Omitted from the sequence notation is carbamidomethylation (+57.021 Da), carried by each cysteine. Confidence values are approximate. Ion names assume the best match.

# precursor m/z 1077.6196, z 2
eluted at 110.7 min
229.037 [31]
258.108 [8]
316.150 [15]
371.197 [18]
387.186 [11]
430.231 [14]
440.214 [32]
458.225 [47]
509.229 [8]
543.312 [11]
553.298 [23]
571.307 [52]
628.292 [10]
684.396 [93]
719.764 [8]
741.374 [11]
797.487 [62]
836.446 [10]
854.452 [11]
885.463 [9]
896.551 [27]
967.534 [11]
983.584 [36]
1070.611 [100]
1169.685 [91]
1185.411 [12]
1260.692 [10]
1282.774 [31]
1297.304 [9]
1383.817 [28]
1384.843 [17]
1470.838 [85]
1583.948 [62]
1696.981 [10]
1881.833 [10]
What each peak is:
1070.611 y10
684.396 b7
1169.685 y11
1470.838 b15
797.487 y7
1583.948 y15
571.307 b6
458.225 b5
983.584 y9
440.214 b5-H2O
1282.774 y12
1383.817 y13
896.551 y8
553.298 b6-H2O
316.150 b3
430.231 a5
543.312 a6
854.452 b9-H2O
387.186 b4
967.534 b10-H2O
258.108 int. DAA
Proposed peptide: SLDAAIISTLVSSVLPVELAR 99%
Mods: none
Precursor mass error: -2.8 ppm
Intensity explained: 83%
Backbone bonds with an ion: 13 of 20
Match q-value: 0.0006
Protein: NCK-interacting protein with SH3 domain (NCKIPSD, Q9NZQ3)
Protein positions: 469-489
Organism: Homo sapiens
Neutral mass: 2153.225 Da
Peptide ends: one end was not made by the enzyme

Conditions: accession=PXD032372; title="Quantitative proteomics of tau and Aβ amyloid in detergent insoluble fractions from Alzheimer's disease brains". Organism: Homo sapiens. Recorded for this sample: material: frontal cortex; clinical group: Alzheimer's disease. Enzyme: trypsin. Fragmentation by HCD; spectra measured on Orbitrap Eclipse.